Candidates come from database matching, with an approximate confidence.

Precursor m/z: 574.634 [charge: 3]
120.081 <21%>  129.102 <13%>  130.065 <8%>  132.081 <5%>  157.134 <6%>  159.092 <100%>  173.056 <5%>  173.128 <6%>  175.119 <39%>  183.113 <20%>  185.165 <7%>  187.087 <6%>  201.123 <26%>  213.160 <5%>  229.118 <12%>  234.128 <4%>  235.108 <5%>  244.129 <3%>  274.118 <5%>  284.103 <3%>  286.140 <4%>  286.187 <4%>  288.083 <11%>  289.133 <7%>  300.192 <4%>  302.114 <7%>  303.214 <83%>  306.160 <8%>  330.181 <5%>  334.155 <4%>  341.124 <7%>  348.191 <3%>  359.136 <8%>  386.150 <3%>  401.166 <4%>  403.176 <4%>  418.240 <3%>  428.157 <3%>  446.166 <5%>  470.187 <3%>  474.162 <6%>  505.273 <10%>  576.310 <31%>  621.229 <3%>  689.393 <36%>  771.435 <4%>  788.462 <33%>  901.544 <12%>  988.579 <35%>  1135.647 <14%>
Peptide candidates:
* LN[Deamidated]GDWFSIVLASDKR, 98%
Modified residues: deamidation on N2 | Chemical formula: C78H120N20O24 | Theoretical neutral mass: 1720.8784 Da | Intensity explained: 84% | Backbone bonds with an ion: 13 of 14 | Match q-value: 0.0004 | From protein: RCG31930 (Mup4, A0A8I6A4R9) | Organism: Rattus norvegicus | Order not shown by the fragments: L1-N2
Marked peaks: y1 = 175.119 | y2 = 303.214 | y3 = 418.240 | y4 = 505.273 | y5 = 576.310 | y6 = 689.393 | y7 = 788.462 | y8 = 901.544 | y9 = 988.579 | y10 = 1135.647 | b2 = 229.118 | b3 = 286.140 | b4 = 401.166 | y2-NH3 = 286.187 | y7-NH3 = 771.435 | a2 = 201.123 | int N[Deamidated]G = 173.056 | int IV-CO = 185.165 | int IV = 213.160 | int FS = 235.108 | int DK = 244.129 | int DW-CO = 274.118 | int N[Deamidated]GD = 288.083 | int SIV = 300.192 | int DW = 302.114 | int WF-CO = 306.160 | int FSI-H2O = 330.181 | int WF = 334.155 | int FSI = 348.191 | int GDW = 359.136 | int N[Deamidated]GDW = 474.162 | imm. F = 120.081 | imm. W = 159.092

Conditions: Biological source: Rattus norvegicus. Enzyme used for proteolysis: trypsin.